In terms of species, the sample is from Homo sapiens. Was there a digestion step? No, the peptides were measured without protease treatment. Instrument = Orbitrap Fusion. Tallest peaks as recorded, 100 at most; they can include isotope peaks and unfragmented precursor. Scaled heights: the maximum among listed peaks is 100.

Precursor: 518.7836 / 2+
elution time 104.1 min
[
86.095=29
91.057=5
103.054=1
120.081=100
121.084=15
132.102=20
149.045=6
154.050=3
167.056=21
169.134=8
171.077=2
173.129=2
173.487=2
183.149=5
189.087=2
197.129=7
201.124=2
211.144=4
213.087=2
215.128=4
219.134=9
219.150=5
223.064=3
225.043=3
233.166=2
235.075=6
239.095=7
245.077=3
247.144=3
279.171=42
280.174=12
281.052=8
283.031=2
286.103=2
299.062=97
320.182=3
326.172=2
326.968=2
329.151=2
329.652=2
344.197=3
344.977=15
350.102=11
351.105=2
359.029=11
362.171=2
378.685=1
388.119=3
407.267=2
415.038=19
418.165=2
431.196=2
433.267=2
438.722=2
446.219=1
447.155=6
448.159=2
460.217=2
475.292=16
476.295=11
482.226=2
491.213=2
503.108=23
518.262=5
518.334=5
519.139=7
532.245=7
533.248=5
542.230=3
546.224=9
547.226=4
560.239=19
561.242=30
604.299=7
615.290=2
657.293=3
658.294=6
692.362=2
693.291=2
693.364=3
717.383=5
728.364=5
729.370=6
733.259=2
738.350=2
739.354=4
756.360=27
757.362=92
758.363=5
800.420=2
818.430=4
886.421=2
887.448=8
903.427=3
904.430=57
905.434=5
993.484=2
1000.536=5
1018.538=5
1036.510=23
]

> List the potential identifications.
- FVDEILTSL [confident, 99%]

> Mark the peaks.
86.095 [immonium L/I], 120.081 [immonium F], 121.084 [immonium F 13C], 132.102 [y1+], 201.124 [y2-H2O+], 219.134 [y2+], 219.150 [a2+], 247.144 [b2+], 320.182 [y3+], 362.171 [b3+], 433.267 [y4+], 491.213 [b4+], 604.299 [b5+], 717.383 [b6+], 800.420 [b7-H2O+], 818.430 [b7+], 887.448 [b8-H2O+]
Apparently also in the isolation window: SM[Oxidation]DPLPVFL, 2+, precursor 517.77. Ions: 235.075 [b2+], 279.171 [y2+], 350.102 [b3+], 447.155 [b4+], 475.292 [y4+], 560.239 [b5+], 657.293 [b6+], 756.360 [b7+], 903.427 [b8+]